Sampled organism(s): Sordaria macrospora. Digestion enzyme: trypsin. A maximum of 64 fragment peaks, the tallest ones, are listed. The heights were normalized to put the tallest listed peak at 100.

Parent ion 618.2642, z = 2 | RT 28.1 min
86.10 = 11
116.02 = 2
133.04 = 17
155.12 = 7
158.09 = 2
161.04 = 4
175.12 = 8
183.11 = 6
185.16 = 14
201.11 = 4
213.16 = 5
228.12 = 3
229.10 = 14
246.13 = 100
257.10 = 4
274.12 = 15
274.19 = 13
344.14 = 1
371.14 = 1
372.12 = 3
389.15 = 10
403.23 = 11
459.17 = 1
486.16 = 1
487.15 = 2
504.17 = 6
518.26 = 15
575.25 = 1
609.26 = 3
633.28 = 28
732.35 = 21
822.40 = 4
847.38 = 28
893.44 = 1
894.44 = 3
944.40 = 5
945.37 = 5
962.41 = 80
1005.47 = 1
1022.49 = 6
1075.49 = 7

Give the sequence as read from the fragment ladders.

At charge 2+, a precursor m/z of 618.2642 gives a neutral mass of 1234.514 Da.

y-ion ladder, read starting at the C-terminus, from H2O plus a proton (19.018):
y1 175.12: +156.10 = R
y2 274.19: +99.07 = V
y3 403.23: +129.04 = E
y4 518.26: +115.03 = D
y5 633.28: +115.02 = D
y6 732.35: +99.07 = V
y7 847.38: +115.03 = D
y8 962.41: +115.03 = D
y9 1075.49: +113.08 = L/I
From the last y ion to the intact peptide (MH+): 160.03 = C(+57.02)

b ladder, read from the N-terminal end, beginning with a proton (1.007):
b2 274.12: +273.11 = a gap, perhaps C(+57.02) + L/I, or S + W
b3 389.15: +115.03 = D
b4 504.17: +115.02 = D

Peptide: C[Carbamidomethyl]LDDVDDEVR | calculated mass: 1234.514 Da. These steps cannot tell L from I.

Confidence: confident, 99%
Fragment annotation: 86.10 = immonium L/I; 133.04 = a1; 158.09 = y1-17; 175.12 = y1; 246.13 = a2; 274.12 = b2; 274.19 = y2; 344.14 = int LDD; 371.14 = b3-18; 389.15 = b3; 403.23 = y3; 486.16 = b4-18; 504.17 = b4; 518.26 = y4; 609.26 = precursor-18(2+); 633.28 = y5; 732.35 = y6; 847.38 = y7; 944.40 = y8-18; 945.37 = y8-17; 962.41 = y8; 1075.49 = y9